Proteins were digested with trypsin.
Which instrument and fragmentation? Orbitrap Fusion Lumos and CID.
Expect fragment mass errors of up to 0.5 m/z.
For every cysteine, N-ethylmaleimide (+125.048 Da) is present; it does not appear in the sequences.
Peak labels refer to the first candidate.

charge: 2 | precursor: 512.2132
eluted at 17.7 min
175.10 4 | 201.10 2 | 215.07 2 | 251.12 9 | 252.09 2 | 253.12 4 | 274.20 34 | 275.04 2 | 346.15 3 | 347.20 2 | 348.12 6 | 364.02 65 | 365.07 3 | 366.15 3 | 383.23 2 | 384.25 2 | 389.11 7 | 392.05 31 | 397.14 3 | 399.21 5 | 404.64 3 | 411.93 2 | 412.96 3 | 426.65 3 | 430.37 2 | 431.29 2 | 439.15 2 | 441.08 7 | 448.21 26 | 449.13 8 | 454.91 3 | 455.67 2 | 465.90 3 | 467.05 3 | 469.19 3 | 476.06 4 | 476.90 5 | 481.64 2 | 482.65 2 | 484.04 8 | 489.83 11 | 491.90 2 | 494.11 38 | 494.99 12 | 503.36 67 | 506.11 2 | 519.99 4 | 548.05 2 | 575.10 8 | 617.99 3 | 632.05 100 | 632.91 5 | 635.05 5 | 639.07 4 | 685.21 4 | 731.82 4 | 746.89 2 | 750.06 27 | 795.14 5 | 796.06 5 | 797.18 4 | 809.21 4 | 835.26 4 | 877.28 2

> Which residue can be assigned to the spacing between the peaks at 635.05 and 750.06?
Gap: 115.01 | Match: aspartate (D) | Residue mass: 115.03

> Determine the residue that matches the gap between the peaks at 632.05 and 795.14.
For a gap of 163.09, the match is tyrosine (Y), with residue mass 163.06.

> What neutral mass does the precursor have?
The m/z less the proton mass (1.00728), all multiplied by 2, is 1022.412 Da.

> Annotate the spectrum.
175.10: y_1, 274.20: y_2, 389.11: y_3, 575.10: y_5, 632.05: y_6, 795.14: y_7, 392.05: b_2, 519.99: b_4, 635.05: b_5, 750.06: b_6, 364.02: a_2, 503.36: precursor-H2O^2, 632.91: y_6 iso1

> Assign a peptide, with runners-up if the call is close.
CYGADDVR
How sure: high, 99%
Could also be: none in contention

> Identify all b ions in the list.
b2, b4, b5 and b6.

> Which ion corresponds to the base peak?
m/z 632.05 represents y_6, namely the last 6 residues (GADDVR), charge 1+.

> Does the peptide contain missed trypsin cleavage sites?
Missed sites: 0.